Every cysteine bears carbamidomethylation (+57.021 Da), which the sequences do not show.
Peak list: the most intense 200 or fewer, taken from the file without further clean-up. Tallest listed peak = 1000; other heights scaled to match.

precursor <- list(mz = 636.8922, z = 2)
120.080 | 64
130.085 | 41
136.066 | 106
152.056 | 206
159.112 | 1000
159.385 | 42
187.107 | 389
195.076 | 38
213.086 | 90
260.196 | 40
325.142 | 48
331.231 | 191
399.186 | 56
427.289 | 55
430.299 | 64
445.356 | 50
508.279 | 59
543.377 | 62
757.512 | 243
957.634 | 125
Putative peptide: SVETVTLLVALK
Estimated confidence: 99%
Modified residues: none; Chemical formula: C58H105N13O18; Error: -0.2 ppm; Matched intensity: 76%; Backbone bonds with an ion: 7 of 11; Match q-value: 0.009; Order taken from the database: S1-V2, T4-V5, T6-L7, L11-K12
Peak labels:
260.20 → y2
331.23 → y3
430.30 → y4
543.38 → y5
757.51 → y7
957.63 → y9
187.11 → b2
130.09 → y1-NH3
399.19 → b4-H2O
159.11 → a2
427.29 → internal VTLL

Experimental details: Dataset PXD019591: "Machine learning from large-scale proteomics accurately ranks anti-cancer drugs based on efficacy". The specimen is from Homo sapiens. Urea lysis, trypsin digestion, Oasis HLB desalting, TiO2 phosphopeptide enrichment; LC-MS/MS on Dionex UltiMate 3000 with Q Exactive Plus, 60 min gradient, data-dependent HCD acquisition. Sample conditions: material: cancer cell line. The digestion used trypsin. Recorded on Q Exactive Plus.